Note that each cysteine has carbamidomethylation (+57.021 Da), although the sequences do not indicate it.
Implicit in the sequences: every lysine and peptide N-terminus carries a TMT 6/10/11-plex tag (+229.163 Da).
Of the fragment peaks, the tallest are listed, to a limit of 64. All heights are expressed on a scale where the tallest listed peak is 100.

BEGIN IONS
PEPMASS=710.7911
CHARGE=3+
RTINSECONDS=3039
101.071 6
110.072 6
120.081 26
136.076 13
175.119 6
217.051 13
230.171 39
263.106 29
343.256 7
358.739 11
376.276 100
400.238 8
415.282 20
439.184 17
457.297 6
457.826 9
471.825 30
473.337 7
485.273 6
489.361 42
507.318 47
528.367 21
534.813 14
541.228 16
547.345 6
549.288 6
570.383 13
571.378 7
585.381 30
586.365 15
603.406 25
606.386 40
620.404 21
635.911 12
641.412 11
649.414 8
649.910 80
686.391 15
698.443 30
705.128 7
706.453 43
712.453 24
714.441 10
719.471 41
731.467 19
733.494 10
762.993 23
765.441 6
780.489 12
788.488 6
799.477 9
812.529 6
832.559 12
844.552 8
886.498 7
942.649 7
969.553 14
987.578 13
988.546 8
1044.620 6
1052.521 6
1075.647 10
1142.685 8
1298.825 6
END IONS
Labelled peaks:
- y1, 376.276
- y2, 507.318
- y3, 606.386
- y4, 719.471
- y5, 832.559
- y7, 1075.647
- b2++, 358.739
- b3++, 415.282
- b4, 942.649
- b4++, 471.825
- b5++, 528.367
- b7++, 649.910
- b8++, 706.453
- b9++, 762.993
- b10++, 812.529
- tag ion, 230.171
Hits:
1) KELIINEILVMK (prob. 0.99)
Chemical formula: C90[13C]12H179N18[15N]3O24S; Calculated mass: 2129.3466 Da; Error: +2.3 ppm; Matched intensity: 46%; Protein: Serine/threonine-protein kinase PAK 2 (Pak2, Q64303); Location: 288-299

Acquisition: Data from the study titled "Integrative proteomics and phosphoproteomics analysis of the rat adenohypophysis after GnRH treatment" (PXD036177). Material from Rattus norvegicus was analysed. The sample: material: adenohypophysis; multiplexed conditions: negative control and GnRH (gonadorelin) treated. Proteolysis was carried out with trypsin. Acquisition details: instrument Q Exactive HF, fragmentation HCD.